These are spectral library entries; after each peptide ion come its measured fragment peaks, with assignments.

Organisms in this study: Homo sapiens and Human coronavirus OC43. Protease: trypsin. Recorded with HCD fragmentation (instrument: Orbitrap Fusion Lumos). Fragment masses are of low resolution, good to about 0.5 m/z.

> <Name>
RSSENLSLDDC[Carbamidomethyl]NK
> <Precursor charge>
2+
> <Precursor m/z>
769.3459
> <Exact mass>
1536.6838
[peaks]
m/z 129.99 (I=0.11) [y1-NH3]
m/z 133.05 (I=0.12)
m/z 147.02 (I=0.25) [y1]
m/z 244.17 (I=0.14) [b2]
m/z 250.11 (I=0.13)
m/z 261.12 (I=0.16) [y2]
m/z 278.18 (I=0.96)
m/z 377.27 (I=0.41)
m/z 393.10 (I=0.85)
m/z 421.15 (I=0.22) [y3]
m/z 430.07 (I=0.18)
m/z 459.43 (I=0.15)
m/z 460.37 (I=0.18) [b4]
m/z 464.10 (I=0.13)
m/z 492.12 (I=1.00)
m/z 507.96 (I=0.11)
m/z 536.20 (I=0.17) [y4]
m/z 574.15 (I=0.11) [b5]
m/z 623.25 (I=0.13)
m/z 651.23 (I=0.12) [y5]
m/z 687.14 (I=0.18)
m/z 705.30 (I=0.27)
m/z 711.63 (I=0.32)
m/z 736.31 (I=0.13)
m/z 737.42 (I=0.48)
m/z 751.18 (I=0.19)
m/z 752.19 (I=0.58)
m/z 756.27 (I=0.10) [b7-H2O]
m/z 760.65 (I=0.50) [p-H2O^2+]
m/z 774.17 (I=0.17)
m/z 870.26 (I=0.11)
m/z 887.29 (I=0.23) [b8]
m/z 1002.40 (I=0.48) [b9]
m/z 1100.21 (I=0.13)
m/z 1117.49 (I=0.44) [b10]
m/z 1118.41 (I=0.14) [b10 isotope]
m/z 1119.35 (I=0.14)
m/z 1120.41 (I=0.13)
m/z 1277.49 (I=0.22) [b11]
m/z 1392.52 (I=0.16)
Confidence: very high